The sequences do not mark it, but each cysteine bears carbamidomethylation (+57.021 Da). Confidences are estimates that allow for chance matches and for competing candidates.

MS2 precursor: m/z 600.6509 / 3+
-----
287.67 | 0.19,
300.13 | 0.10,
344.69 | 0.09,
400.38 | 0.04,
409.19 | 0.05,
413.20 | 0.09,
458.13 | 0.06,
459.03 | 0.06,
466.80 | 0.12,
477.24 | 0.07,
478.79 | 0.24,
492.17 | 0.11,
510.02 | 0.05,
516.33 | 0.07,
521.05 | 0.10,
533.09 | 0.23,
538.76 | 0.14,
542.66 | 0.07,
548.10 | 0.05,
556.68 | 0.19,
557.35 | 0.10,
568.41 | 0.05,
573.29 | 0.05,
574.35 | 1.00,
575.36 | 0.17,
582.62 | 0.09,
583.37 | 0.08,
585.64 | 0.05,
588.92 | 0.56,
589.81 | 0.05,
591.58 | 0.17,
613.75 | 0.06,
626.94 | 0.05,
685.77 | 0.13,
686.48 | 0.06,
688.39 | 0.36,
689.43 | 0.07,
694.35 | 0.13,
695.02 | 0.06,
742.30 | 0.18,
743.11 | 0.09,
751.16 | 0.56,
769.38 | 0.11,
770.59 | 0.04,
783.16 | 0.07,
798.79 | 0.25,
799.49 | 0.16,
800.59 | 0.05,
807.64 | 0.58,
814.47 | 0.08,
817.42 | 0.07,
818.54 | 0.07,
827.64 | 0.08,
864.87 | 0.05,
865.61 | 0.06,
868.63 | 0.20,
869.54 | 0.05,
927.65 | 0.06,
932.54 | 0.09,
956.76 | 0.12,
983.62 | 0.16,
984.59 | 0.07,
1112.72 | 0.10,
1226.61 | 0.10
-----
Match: ADILKLDVDENPSTAAK (very high, 99%)
Modified residues: none
Molecular formula: C77H130N20O29
Calculated mass: 1798.9313 Da
Backbone bonds with an ion: 11 of 16
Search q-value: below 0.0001
Peak labels: [(287.67, "y_6++"), (300.13, "b_3+"), (344.69, "y_7++"), (400.38, "y_8-H2O++"), (409.19, "y_8++"), (413.20, "b_4+"), (466.80, "y_9++"), (477.24, "y_5+"), (492.17, "b_9++"), (516.33, "y_10++"), (538.76, "y_15+++"), (556.68, "b_10++"), (574.35, "y_6+"), (575.36, "y_6+ 13C"), (688.39, "y_7+"), (689.43, "y_7+ 13C"), (694.35, "y_13++"), (751.16, "y_14++"), (769.38, "b_7+"), (807.64, "y_15++"), (817.42, "y_8+"), (827.64, "b_16++"), (864.87, "y_16++"), (868.63, "b_8+"), (869.54, "b_8+ 13C"), (932.54, "y_9+"), (983.62, "b_9+"), (984.59, "b_9+ 13C"), (1112.72, "b_10+"), (1226.61, "b_11+")]

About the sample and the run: Sample: Staphylococcus aureus subsp. aureus str. Newman. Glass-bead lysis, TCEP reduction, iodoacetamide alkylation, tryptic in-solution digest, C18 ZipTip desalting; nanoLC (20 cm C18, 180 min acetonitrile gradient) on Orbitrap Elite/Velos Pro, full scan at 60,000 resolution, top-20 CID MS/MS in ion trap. Digestion enzyme: trypsin. Peptide fragmentation: CID. Fragment m/z values are accurate only to about 0.5.